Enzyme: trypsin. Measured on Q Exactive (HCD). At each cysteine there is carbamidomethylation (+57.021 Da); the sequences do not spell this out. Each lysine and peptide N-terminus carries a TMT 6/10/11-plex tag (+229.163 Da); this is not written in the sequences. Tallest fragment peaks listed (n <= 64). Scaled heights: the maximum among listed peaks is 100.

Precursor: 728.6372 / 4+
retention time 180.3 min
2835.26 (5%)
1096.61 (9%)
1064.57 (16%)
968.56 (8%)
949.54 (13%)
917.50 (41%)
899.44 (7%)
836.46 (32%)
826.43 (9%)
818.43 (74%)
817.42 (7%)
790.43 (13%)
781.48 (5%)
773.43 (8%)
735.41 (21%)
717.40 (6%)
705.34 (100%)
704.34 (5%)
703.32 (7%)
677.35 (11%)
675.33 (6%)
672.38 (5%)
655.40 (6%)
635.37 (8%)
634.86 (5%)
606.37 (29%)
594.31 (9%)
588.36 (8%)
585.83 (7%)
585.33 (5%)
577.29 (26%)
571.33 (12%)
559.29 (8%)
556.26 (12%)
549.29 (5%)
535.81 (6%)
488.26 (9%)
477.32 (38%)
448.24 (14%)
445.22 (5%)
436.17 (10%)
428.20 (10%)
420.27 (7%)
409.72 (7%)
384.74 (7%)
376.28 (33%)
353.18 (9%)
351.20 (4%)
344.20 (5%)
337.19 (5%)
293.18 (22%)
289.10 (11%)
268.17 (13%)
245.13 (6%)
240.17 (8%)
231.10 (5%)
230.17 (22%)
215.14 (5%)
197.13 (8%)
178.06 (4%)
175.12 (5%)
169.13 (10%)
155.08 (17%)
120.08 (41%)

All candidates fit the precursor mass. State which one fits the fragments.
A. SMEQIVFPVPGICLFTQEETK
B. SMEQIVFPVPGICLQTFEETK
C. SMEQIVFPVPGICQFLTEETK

Choice C (SMEQIVFPVPGICQFLTEETK).

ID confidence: secure, 99%
Fragment ions: {"120.08": "imm. F", "155.08": "int(PG)", "169.13": "int(PV-CO)", "197.13": "int(PV)", "215.14": "int(LT)", "230.17": "tag ion", "231.10": "int(TE)", "245.13": "int(FP)", "268.17": "int(PGI)", "289.10": "int(CQ)", "344.20": "int(VFP)", "351.20": "int(PVPG)", "376.28": "y1", "428.20": "int(PGIC)", "436.17": "int(CQF)", "448.24": "b2", "477.32": "y2", "549.29": "a3", "556.26": "int(PGICQ)", "577.29": "b3", "588.36": "y3-H2O", "606.37": "y3", "677.35": "a4", "703.32": "int(PGICQF)", "705.34": "b4", "717.40": "y4-H2O", "735.41": "y4", "790.43": "a5", "817.42": "y12-H2O 2+", "818.43": "b5", "826.43": "y12 2+", "836.46": "y5", "917.50": "b6", "949.54": "y6", "1064.57": "b7", "1096.61": "y7"}